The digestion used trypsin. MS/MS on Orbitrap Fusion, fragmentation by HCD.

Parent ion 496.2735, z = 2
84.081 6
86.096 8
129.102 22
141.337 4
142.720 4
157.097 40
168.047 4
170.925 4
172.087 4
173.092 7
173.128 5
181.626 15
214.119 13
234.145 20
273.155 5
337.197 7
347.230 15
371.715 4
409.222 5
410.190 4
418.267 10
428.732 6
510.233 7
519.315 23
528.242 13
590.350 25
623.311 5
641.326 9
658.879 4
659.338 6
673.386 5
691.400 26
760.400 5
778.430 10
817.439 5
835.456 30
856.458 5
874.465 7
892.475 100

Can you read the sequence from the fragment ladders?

Converting the precursor at m/z 496.2735 (2+) to neutral mass gives 990.532 Da.

y series | from C-terminus | start H2O + H+ (19.018):
y2 234.145: +215.127 = a mass that would fit K + S
y3 347.230: +113.085 = L/I
y4 418.267: +71.037 = A
y5 519.315: +101.048 = T
y6 590.350: +71.035 = A
y7 691.400: +101.050 = T
y8 778.430: +87.030 = S
y9 835.456: +57.026 = G
y10 892.475: +57.019 = G
Between the last y ion and the whole peptide (MH+): 99.06 = V

The b-ion series, read from the N-terminus, with a start of 1.007 (one proton):
b? 157.097: +156.090 = a mass that would fit R, or G + V
b? 214.119: +57.022 = G

From these steps alone: VGGSTATAL[215.127 Da]. L stands for leucine or isoleucine, which have the same mass.

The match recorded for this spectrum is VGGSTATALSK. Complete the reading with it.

215.127: SK, 215.127 by calculation
The whole peptide comes to 990.535 Da, against 990.532 measured.

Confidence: 99%
Annotation: 234.145 y2; 347.230 y3; 418.267 y4; 519.315 y5; 590.350 y6; 691.400 y7; 778.430 y8; 835.456 y9; 892.475 y10; 157.097 b2; 214.119 b3; 673.386 y7-H2O; 337.197 y7-H2O²⁺; 817.439 y9-H2O; 409.222 y9-H2O²⁺; 874.465 y10-H2O; 129.102 a2; 173.092 int(TA); 84.081 imm(K-NH3); 86.096 imm(L/I)